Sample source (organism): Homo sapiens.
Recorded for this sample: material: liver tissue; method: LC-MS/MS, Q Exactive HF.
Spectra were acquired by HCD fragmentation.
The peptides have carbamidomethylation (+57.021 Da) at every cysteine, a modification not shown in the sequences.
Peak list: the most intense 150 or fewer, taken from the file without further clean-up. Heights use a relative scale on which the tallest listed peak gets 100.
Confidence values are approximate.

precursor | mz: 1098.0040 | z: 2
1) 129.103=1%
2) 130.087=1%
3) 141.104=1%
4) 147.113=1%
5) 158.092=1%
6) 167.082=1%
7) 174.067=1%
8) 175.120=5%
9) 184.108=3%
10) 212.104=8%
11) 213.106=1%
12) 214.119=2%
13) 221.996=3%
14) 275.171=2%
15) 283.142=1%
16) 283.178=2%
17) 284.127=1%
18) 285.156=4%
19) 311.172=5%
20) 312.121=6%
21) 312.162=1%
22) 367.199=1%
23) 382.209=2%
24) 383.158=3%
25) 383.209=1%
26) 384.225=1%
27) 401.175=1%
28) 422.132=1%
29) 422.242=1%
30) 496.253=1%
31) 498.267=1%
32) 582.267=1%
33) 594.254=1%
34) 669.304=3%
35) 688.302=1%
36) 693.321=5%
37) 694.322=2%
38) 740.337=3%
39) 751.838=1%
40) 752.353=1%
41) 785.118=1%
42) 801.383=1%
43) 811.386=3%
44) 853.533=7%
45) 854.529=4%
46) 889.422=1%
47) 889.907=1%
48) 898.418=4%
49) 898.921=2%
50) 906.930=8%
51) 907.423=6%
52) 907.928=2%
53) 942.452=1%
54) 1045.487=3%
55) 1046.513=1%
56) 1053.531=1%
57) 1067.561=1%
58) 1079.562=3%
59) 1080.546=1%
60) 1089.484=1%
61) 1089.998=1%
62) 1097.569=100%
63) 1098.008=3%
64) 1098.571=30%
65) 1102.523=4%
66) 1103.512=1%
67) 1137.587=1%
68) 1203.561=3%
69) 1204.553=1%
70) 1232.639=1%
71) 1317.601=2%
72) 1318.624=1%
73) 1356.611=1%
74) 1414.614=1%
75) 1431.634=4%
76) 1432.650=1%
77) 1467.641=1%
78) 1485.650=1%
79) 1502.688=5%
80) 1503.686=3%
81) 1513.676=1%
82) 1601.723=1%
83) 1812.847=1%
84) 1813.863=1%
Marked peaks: 129.103 y1-H2O+, 130.087 y1-NH3+, 147.113 y1+, 184.108 PN-CO internal, 212.104 PN internal, 213.106 PN internal isotope, 214.119 NV internal, 275.171 y3+, 283.142 APN internal, 284.127 a3+, 285.156 NVA internal, 311.172 PNV internal, 312.121 b3+, 382.209 APNV internal, 383.158 b4+, 383.209 APNV internal isotope, 422.242 y4+, 496.253 PNVAN internal, 582.267 y5+, 594.254 b6+, 669.304 y6+, 693.321 b7+, 694.322 b7+ isotope, 740.337 y7+, 751.838 y15++, 801.383 y16++, 811.386 y8+, 898.418 y18-NH3++, 898.921 y18-NH3++ isotope, 906.930 y18++, 942.452 y19++, 1045.487 y10+, 1089.484 precursor-NH3++, 1098.008 precursor++, 1102.523 y11+, 1203.561 y12+, 1317.601 y13+, 1414.614 y14-NH3+, 1431.634 y14+, 1432.650 y14+ isotope, 1485.650 y15-NH3+, 1502.688 y15+, 1503.686 y15+ isotope, 1601.723 y16+, 1812.847 y18+, 1813.863 y18+ isotope
Suggested sequence: [-17.0265]-QEAAPNVANNTGPHAASCFGAK (high)
Modifications: cyclisation to pyroglutamate on the N-terminus; Molecular formula: C92H139N29O32S; Precursor error: +3.3 ppm; Cleavages seen: 16 of 21; From protein: Catenin delta-1 (CTNND1, O60716); Residues: 601-622; Neutral mass: 2193.993 Da; Order not fixed by the main ion series: Q1-A3, P5-N6, P13-H14, G20-A21